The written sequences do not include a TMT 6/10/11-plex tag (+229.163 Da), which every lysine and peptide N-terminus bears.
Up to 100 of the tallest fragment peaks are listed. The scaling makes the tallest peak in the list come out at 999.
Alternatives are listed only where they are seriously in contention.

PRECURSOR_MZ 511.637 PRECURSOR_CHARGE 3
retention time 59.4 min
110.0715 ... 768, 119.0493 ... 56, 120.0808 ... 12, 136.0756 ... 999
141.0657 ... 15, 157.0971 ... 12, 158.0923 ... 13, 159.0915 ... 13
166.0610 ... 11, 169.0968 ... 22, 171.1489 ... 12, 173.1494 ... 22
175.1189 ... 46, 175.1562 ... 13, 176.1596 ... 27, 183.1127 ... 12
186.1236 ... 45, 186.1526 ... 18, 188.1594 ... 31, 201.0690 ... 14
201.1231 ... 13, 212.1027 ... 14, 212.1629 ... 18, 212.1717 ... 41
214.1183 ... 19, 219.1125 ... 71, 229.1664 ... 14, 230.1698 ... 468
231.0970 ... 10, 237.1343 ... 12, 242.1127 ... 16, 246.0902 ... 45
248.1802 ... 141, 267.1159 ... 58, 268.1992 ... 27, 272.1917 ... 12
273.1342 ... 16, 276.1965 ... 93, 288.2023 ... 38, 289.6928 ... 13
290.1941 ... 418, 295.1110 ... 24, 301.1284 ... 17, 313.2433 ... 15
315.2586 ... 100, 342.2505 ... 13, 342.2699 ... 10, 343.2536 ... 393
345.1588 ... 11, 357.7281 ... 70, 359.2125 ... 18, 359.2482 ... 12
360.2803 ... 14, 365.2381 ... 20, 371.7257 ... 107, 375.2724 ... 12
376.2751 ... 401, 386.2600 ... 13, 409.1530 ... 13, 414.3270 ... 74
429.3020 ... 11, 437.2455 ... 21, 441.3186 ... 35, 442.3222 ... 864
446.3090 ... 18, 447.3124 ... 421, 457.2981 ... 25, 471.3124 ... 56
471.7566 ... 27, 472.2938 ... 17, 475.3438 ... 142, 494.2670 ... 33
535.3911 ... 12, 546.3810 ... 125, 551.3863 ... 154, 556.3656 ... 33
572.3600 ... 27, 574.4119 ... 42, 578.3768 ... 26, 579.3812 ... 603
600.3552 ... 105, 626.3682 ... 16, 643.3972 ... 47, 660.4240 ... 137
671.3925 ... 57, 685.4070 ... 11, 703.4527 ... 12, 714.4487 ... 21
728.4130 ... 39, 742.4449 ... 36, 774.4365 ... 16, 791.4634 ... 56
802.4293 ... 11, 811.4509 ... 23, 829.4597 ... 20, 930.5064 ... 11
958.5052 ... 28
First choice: LVHYMNVAK - 99%
Mods: only the fixed ones | Calculated monoisotopic mass: 1531.8951 Da | Intensity explained: 78% | Bonds covered: 8 of 8 | Protein match: Nebulin (NEB, F6U1P4) | Measured neutral mass: 1531.889 Da
Peak annotations: 110.0715 (imm. H), 136.0756 (imm. Y), 186.1236 (int(NV-CO)), 214.1183 (int(NV)), 230.1698 (whole tag), 237.1343 (int(VH)), 246.0902 (int(MN)), 267.1159 (int(YM-CO)), 273.1342 (int(HY-CO)), 290.1941 (b3^2), 295.1110 (int(YM)), 301.1284 (int(HY)), 315.2586 (a1), 343.2536 (b1), 345.1588 (int(MNV)), 359.2482 (y1-NH3), 371.7257 (b4^2), 376.2751 (y1), 409.1530 (int(YMN)), 414.3270 (a2), 429.3020 (y2-H2O), 437.2455 (b5^2), 442.3222 (b2), 447.3124 (y2), 494.2670 (b6^2), 546.3810 (y3), 551.3863 (a3), 579.3812 (b3), 643.3972 (y4-NH3), 660.4240 (y4), 714.4487 (a4), 742.4449 (b4), 774.4365 (y5-NH3), 791.4634 (y5)
Apparently also in the isolation window: IQEAGTEVVK, 3+, precursor 511.31. Ions: 471.3124 (b2), 475.3438 (y2), 574.4119 (y3), 600.3552 (b3), 671.3925 (b4), 703.4527 (y4), 728.4130 (b5), 829.4597 (b6), 958.5052 (b7)

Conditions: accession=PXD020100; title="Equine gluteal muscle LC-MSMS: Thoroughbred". Taxonomy: Equus caballus. The enzyme used for digestion was trypsin. MS used: Q Exactive HF.